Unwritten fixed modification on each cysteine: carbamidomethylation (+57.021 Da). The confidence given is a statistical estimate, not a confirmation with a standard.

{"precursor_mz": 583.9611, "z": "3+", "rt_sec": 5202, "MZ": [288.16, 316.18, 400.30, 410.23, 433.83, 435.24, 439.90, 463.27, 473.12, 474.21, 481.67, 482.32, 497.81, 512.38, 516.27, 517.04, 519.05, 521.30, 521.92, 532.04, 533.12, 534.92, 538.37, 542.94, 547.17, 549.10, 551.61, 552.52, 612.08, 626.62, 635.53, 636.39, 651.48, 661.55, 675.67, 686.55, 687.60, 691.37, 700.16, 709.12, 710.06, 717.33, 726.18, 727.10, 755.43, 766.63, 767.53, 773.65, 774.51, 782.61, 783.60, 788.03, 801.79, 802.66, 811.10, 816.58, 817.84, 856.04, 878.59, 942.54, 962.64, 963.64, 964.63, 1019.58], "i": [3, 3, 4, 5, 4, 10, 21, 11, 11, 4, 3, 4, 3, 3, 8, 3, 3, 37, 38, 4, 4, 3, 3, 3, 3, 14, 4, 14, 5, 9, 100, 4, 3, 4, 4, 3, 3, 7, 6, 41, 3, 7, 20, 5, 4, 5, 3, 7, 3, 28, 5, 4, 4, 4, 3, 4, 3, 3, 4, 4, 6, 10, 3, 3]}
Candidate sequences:
#1 EGFFDLYNINHPVGK | probable
Precursor mass error: +5.3 ppm | Intensity explained: 48% | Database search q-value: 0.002 | Source protein: PDxFFG protein (mhp165, Q601N7) | Position in protein: 458-472 | Organism: Mesomycoplasma hyopneumoniae | Stretches of unproven order: D5-L6, N8-I9, N10-H11, P12-K15
Fragment matches:
* 400.30 = y4
* 651.48 = y6 +NH
* 878.59 = y8 +NI
* 439.90 = y8(2+)
* 521.30 = y9(2+) +Y
* 635.53 = y11(2+) +DL
* 473.12 = y12(3+) +F
* 782.61 = y13(2+) +F
* 811.10 = y14(2+) +G
* 626.62 = y11-H2O(2+)
* 463.27 = b4-H2O
* 709.12 = y12(2+) or b6

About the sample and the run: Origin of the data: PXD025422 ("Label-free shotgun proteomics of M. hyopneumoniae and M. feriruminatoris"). Organisms in this study: Mesomycoplasma hyopneumoniae 232 and Mycoplasma feriruminatoris. The sample: strain: 232; material: cells; medium: Hayflick medium without glucose with 0.5% sodium pyruvate; time: 48 h growth. Cleavage enzyme: trypsin. How were the spectra acquired? On LTQ Orbitrap Velos, using CID. Fragment m/z values are accurate only to about 0.5.